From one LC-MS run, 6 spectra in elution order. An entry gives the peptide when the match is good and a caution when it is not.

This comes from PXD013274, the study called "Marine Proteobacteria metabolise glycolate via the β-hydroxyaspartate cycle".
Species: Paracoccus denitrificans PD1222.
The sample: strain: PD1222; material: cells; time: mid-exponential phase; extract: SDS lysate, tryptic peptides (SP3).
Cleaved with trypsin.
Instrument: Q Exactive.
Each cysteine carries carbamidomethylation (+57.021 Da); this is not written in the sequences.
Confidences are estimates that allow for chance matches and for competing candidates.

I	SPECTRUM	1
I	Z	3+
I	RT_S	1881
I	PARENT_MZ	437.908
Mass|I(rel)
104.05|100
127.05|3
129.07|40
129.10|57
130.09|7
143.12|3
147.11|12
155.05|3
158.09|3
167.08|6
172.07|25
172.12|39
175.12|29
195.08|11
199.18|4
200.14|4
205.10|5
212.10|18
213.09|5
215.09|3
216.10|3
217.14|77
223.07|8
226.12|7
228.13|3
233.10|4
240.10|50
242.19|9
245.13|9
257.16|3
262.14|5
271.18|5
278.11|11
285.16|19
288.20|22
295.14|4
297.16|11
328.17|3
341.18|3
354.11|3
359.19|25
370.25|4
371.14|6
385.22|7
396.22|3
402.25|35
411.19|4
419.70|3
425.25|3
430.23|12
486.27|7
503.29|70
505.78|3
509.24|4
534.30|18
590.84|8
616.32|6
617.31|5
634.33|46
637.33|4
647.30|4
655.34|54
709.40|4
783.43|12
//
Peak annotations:
ion	m/z
y1 +K	147.11
y2 +D	262.14
y3 +P	359.19
y4 +A	430.23
y6 +PQ	655.34
y6²⁺	328.17
y7 +K	783.43
y9²⁺ +NL	505.78
y10²⁺ +G	534.30
y11²⁺ +L	590.84
b2 +ML	245.13
y1-H2O	129.10
y1-NH3	130.09
y3-H2O	341.18
y6-H2O	637.33
a2	217.14
int(LGN)	285.16
int(PQA)	297.16
int(KPQA)	425.25
int(PQAPD)	509.24
imm M	104.05
Match: MLGNLKPQAPDK (very strong)
Elemental formula: C57H98N16O17S | Matched intensity: 45% | Bonds covered: 9 of 11 | Measured neutral mass: 1310.702 Da

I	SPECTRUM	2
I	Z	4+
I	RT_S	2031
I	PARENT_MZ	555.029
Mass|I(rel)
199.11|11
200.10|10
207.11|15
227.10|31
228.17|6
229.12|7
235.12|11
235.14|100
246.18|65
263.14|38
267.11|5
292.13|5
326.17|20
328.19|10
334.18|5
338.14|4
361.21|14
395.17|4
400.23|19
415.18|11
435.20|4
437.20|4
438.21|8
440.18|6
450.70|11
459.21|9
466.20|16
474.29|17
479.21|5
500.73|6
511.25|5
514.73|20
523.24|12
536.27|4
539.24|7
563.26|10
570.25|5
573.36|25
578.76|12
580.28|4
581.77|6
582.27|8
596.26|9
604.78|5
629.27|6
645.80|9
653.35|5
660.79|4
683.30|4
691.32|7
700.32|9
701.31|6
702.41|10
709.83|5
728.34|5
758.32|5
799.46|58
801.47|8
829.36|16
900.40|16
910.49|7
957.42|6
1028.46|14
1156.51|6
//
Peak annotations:
ion	m/z
y2 +VK	246.18
y3 +D	361.21
y4 +L	474.29
y5 +V	573.36
y6 +E	702.41
y7 +P	799.46
y7²⁺	400.23
b2 +VY	263.14
b3 +A	334.18
b7	728.34
b11²⁺	581.77
b12²⁺ +Q	645.80
b13²⁺ +Q	709.83
y2-H2O	228.17
y8-NH3	910.49
b13-NH3²⁺	701.31
a2	235.14
int(PE-CO)	199.11
int(AQ)	200.10
int(PE)	227.10
int(EV)	229.12
int(HP)	235.12
int(EH)	267.11
int(YAG)	292.13
int(PEV)	326.17
int(VLD)	328.19
int(GAEH)	395.17
int(AEHP)	435.20
int(HEAQ)	466.20
int(PHEAQ)	563.26
int(PEVLDV)	653.35
int(PHEAQQ)	691.32
b11²⁺+i	582.27
Match: VYAGAEHPHEAQQPEVLDVK (very strong)
Elemental formula: C98H149N27O32 | Matched intensity: 68% | Bonds covered: 11 of 19 | Measured neutral mass: 2216.087 Da

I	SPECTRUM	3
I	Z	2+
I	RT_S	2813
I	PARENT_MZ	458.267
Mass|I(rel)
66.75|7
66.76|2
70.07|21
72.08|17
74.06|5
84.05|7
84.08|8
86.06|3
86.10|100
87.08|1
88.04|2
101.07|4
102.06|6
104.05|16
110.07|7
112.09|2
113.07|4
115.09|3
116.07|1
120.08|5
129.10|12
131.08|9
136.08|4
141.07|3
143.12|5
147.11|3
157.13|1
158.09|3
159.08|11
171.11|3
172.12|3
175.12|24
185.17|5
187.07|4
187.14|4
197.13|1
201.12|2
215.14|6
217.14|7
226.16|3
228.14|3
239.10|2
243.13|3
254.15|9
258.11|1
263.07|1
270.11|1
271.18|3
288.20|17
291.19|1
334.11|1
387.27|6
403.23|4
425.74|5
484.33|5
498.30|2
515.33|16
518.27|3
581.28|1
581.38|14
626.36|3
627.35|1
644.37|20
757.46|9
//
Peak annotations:
ion	m/z
y1 +R	175.12
y2 +L	288.20
y3 +V	387.27
y4 +Q	515.33
y5 +E	644.37
y6 +L	757.46
b2 +GT	159.08
y1-NH3	158.09
y2-NH3	271.18
y4-NH3	498.30
y5-H2O	626.36
y5-NH3	627.35
b2-H2O	141.07
b3-H2O	254.15
a2	131.08
int(TL-CO)	187.14
int(TL-H2O)	197.13
int(TL)	215.14
int(QV)	228.14
int(LE)	243.13
int(EQ)	258.11
imm V	72.08
imm T	74.06
imm E-H2O	84.05
imm L/I	86.10
imm Q	101.07
imm E	102.06
imm R-NH3	112.09
Match: GTLEQVLR (very strong)
Elemental formula: C39H70N12O13 | Matched intensity: 63% | Bonds covered: 6 of 7 | Measured neutral mass: 914.519 Da

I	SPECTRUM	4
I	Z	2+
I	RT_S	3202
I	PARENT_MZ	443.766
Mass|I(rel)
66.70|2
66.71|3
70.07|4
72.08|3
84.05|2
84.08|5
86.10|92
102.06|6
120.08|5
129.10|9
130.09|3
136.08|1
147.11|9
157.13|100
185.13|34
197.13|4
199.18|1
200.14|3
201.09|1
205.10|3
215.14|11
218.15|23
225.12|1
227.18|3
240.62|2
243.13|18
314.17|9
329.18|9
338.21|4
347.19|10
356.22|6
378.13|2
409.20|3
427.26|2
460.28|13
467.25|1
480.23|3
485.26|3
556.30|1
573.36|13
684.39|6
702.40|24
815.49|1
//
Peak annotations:
ion	m/z
y1 +K	147.11
y2 +A	218.15
y3 +E	347.19
y4 +L	460.28
y5 +I	573.36
y6 +E	702.40
y7 +L	815.49
b2 +AL	185.13
b3 +E	314.17
b4 +I	427.26
y1-H2O	129.10
y1-NH3	130.09
y2-H2O	200.14
y3-H2O	329.18
y6-H2O	684.39
a2	157.13
int(IL-CO)	199.18
int(EA)	201.09
int(LE-CO)	215.14
int(LE-H2O)	225.12
int(IL)	227.18
int(LE)	243.13
int(LEI-H2O)	338.21
int(LEI)	356.22
int(EILE)	485.26
imm E-H2O	84.05
imm K-NH3	84.08
imm L/I	86.10
imm E	102.06
Match: ALEILEAK (very strong)
Elemental formula: C40H71N9O13 | Matched intensity: 92% | Bonds covered: 7 of 7 | Measured neutral mass: 885.517 Da

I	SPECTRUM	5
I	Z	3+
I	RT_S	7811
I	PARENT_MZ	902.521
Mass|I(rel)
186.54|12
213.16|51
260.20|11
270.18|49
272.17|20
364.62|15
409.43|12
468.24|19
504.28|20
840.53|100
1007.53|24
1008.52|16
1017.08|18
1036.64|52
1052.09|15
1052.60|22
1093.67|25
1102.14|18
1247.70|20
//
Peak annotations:
ion	m/z
y2 +LK	260.20
y8	840.53
y10 +PV	1036.64
y11 +G	1093.67
b2 +VL	213.16
b3 +G	270.18
b5 +YA	504.28
int(PAVEA)	468.24
Match: VLGYAVAGVRPEVMGIGPVPAVEALLK (strong)
Elemental formula: C125H209N31O33S | Matched intensity: 63% | Bonds covered: 7 of 26 | Measured neutral mass: 2704.541 Da

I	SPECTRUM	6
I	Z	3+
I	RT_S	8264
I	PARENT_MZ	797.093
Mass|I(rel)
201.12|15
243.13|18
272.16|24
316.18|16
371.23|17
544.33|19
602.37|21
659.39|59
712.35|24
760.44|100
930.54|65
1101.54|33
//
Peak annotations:
ion	m/z
y6	602.37
y7 +G	659.39
y8 +T	760.44
y10 +GI	930.54
b2 +SL	201.12
b3 +A	272.16
b4 +V	371.23
Match: SLAVMPVPM[+15.9949]AADLFGITGAGIVSR (weak); alternatively SLAVM[+15.9949]PVPMAADLFGITGAGIVSR (very weak)
The site of the modification is ambiguous.
Measured neutral mass: 2388.257 Da